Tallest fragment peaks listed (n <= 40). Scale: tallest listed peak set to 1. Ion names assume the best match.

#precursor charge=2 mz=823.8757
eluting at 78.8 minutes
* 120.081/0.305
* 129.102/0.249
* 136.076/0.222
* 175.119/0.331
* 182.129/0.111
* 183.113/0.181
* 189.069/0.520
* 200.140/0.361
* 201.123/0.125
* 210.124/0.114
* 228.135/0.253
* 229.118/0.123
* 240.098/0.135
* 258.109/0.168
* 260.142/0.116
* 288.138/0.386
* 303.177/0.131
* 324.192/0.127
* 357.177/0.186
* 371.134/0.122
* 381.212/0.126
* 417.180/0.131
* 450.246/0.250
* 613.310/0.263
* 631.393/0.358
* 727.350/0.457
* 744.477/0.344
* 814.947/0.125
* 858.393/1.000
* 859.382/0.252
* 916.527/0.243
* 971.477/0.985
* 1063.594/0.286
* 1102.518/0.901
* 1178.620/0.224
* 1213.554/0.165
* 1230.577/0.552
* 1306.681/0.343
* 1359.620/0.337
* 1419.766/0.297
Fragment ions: 120.08 -> imm. F, 136.08 -> imm. Y, 175.12 -> y1, 189.07 -> b2, 201.12 -> internal-VE-CO, 229.12 -> internal-VE, 240.10 -> internal-EQ-H2O, 258.11 -> internal-EQ, 260.14 -> a3, 288.14 -> b3, 303.18 -> y2, 357.18 -> internal-VEQ, 417.18 -> b4, 450.25 -> y3, 613.31 -> y4, 727.35 -> y5, 858.39 -> y6, 971.48 -> y7, 1102.52 -> y8, 1213.55 -> y9-NH3, 1230.58 -> y9, 1359.62 -> y10
Match: MGVEQMLMNYFQR (confident, 99%)
Mods: none
Monoisotopic mass: 1645.7415 Da
Precursor mass error: -2.8 ppm
Explained intensity: 65%
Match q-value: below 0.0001
Observed mass: 1645.737 Da

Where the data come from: Organism: Maribacter sp. MAR_2009_72. Cells pelleted, bead-beating lysis, short SDS-PAGE run, in-gel trypsin digestion, C18 desalting; EASY-nLC 1200 with self-packed C18 column, 85 min gradient, Q Exactive HF data-dependent top 15 acquisition, label-free quantification. Recorded for this sample: strain: MAR_2009_72 (DSM 29384); material: cells; medium: HaHa_100V with 0.3 g/L casamino acids; treatment: galactose; dose: 2 g/L; time: harvest at OD600 0.25. Proteins were subjected to digestion with trypsin. The fragmentation method was HCD, and the measurements were made on Q Exactive HF.